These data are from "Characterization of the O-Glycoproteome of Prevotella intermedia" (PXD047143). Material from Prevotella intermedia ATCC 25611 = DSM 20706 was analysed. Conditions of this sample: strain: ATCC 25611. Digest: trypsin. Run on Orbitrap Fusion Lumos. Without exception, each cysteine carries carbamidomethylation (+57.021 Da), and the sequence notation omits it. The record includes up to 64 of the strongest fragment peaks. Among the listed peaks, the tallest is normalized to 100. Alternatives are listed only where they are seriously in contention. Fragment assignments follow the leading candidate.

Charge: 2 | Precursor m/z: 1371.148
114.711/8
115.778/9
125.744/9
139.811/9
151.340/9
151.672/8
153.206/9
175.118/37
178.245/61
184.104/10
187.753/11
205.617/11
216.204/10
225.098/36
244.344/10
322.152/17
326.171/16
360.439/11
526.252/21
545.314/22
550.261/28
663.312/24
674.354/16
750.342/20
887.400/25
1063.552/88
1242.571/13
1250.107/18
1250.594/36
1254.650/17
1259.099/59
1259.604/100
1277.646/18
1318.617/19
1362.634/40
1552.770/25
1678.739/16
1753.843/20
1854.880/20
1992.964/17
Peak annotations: 175.118 = y1; 545.314 = y4; 674.354 = y5; 1063.552 = y8; 1277.646 = y10; 1552.770 = y13; 1753.843 = y15; 1854.880 = y16; 1259.099 = y22²⁺; 225.098 = b2; 322.152 = b3; 550.261 = b5; 750.342 = b7; 887.400 = b8; 1678.739 = b16; 1250.107 = y22-H2O²⁺; 1250.594 = y22-NH3²⁺; 1318.617 = y23-H2O²⁺; 1362.634 = p-NH3²⁺; 326.171 = int. PLD; 526.252 = int. PLDAE; 663.312 = int. PLDAEH; 1259.604 = y22²⁺ 13C
Match: SHPLDAEHTSNGAFVDLFEENQKR
Assignment confidence: 99%
Calculated monoisotopic mass: 2740.2841 Da; Share of listed intensity explained: 75%; Precursor neutral mass: 2740.281 Da; Residues whose order the peaks leave open: S1-H2, L4-D5, A6-E7, S10-N11, G12-F14, V15-D16, L17-E19, N21-K23